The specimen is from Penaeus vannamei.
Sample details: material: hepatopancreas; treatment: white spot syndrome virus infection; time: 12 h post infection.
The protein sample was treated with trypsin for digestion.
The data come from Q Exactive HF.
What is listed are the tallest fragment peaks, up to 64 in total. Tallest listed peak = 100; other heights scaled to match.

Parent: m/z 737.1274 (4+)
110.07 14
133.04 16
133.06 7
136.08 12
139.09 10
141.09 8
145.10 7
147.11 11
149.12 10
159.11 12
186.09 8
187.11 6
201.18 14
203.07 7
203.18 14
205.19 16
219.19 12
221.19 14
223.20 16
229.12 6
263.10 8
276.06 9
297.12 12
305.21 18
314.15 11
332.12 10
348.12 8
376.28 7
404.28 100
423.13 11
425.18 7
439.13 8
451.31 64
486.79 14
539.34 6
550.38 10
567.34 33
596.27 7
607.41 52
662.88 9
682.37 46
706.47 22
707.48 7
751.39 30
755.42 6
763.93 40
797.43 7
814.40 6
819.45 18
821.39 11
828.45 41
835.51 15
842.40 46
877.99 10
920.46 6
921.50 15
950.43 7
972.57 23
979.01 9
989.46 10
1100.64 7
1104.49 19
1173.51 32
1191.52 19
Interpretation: [+304.2054]-VYDC[+57.0215]FN[+0.9840]SVEGQQLQHEVGVK[+304.2054]
Reliability: confident, 99%
Not ruled out: none in contention
PTMs: an iTRAQ 8-plex tag on the N-terminus, carbamidomethylation on C4, deamidation on N6 and an iTRAQ 8-plex tag on K20; Monoisotopic mass: 2944.4850 Da; Precursor mass error: -1.5 ppm; Backbone bonds with an ion: 16 of 19; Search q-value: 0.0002; Protein match: Gamma-interferon-inducible lysosomal thiol reductase (C7M84_018780, A0A423SGN1); Location: 137-156; Taxon: Penaeus vannamei; Neutral mass: 2944.480 Da; Stretches of unproven order: G10-L13
Annotated peaks:
404.28 b1
451.31 y1
607.41 y3
682.37 b3
842.40 b4
828.45 y12²⁺
763.93 y11²⁺
567.34 b2
1173.51 b7-H2O
972.57 y6
706.47 y4
1104.49 b6
1191.52 b7
819.45 y12-H2O²⁺
133.04 immonium C(cam)
921.50 y14²⁺
835.51 y5
486.79 y6²⁺
110.07 immonium H
136.08 immonium Y
159.11 int SV-CO
423.13 int DC[+57.0215]F
314.15 int GQQ
550.38 y2
989.46 b5
877.99 y13²⁺
662.88 y9-NH3²⁺
979.01 y15²⁺
276.06 int DC[+57.0215]
263.10 int FN[+0.9840]
439.13 int YDC[+57.0215]
186.09 int GQ
376.28 a1
203.07 int N[+0.9840]S
1100.64 y7
539.34 a2
229.12 int VE
755.42 y11-NH3²⁺
187.11 int SV